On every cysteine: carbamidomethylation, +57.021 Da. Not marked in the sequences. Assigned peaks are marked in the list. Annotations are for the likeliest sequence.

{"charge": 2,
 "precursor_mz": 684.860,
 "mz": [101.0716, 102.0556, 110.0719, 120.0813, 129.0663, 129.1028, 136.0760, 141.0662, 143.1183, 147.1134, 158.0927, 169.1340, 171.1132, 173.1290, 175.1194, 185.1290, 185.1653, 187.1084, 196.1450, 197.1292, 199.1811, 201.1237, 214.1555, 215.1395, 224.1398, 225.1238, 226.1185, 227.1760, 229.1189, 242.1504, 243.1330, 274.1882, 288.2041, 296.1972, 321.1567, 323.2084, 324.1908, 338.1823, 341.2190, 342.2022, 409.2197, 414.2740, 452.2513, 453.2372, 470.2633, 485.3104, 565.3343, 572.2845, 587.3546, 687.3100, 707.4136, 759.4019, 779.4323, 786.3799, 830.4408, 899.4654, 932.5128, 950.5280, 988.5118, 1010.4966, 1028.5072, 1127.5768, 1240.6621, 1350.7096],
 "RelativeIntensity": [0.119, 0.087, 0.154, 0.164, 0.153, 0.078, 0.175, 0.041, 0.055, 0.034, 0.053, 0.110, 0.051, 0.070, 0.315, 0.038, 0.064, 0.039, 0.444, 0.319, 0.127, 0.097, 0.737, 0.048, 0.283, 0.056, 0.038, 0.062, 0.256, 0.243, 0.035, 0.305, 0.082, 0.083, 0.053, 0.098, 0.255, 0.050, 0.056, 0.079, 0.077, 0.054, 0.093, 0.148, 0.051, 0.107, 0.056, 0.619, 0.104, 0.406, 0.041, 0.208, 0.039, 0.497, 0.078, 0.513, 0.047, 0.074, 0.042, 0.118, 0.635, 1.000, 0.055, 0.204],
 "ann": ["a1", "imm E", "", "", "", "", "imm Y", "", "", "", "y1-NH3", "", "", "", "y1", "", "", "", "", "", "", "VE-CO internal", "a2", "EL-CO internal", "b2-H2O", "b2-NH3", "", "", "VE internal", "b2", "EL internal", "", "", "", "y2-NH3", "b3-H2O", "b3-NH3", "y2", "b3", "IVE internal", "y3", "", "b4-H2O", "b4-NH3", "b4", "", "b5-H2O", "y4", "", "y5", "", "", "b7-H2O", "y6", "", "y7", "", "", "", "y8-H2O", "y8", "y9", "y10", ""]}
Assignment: QIVELVDYAYR (confidence 99%)
Molecular formula: C63H97N15O19
Monoisotopic mass: 1367.7085 Da
Cleavages seen: 10 of 10
Precursor neutral mass: 1367.705 Da

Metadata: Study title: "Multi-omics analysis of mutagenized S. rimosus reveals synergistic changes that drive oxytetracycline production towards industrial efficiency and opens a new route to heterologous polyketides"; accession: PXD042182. Taxon: Streptomyces rimosus subsp. rimosus. The digestion used trypsin. Acquisition instrument: Q Exactive HF. Charge deconvolution was applied to those fragments whose charge was readable.